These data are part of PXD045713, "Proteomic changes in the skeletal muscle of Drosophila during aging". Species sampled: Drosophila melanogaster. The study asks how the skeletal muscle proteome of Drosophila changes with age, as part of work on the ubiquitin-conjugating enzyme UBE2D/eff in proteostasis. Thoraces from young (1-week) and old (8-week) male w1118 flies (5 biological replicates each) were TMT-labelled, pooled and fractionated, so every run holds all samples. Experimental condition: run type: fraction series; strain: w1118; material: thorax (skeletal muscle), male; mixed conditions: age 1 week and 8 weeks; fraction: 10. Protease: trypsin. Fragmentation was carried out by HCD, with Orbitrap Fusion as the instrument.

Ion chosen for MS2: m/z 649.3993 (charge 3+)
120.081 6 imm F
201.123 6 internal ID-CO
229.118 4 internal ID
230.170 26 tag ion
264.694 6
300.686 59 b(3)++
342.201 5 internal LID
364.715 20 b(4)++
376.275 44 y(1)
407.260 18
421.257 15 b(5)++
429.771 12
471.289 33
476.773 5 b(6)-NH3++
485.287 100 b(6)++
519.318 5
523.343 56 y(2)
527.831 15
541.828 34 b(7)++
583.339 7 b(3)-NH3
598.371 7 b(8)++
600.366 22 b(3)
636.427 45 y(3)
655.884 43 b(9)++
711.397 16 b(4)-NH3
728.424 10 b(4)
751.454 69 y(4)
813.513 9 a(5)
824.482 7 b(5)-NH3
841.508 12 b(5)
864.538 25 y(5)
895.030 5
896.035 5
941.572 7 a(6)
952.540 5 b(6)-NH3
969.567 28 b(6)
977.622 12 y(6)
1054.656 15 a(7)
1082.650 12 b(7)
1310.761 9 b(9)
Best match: [+229.1629]-RVDQLQLIDLFK[+229.1629]
Match confidence: 99%
Modifications: a TMT 6/10/11-plex tag on the N-terminus and a TMT 6/10/11-plex tag on K12; Chemical formula: C84[13C]8H154N20[15N]2O23; Monoisotopic mass: 1945.1766 Da; Precursor error: -0.3 ppm; Share of listed intensity explained: 88%; Bonds covered: 9 of 11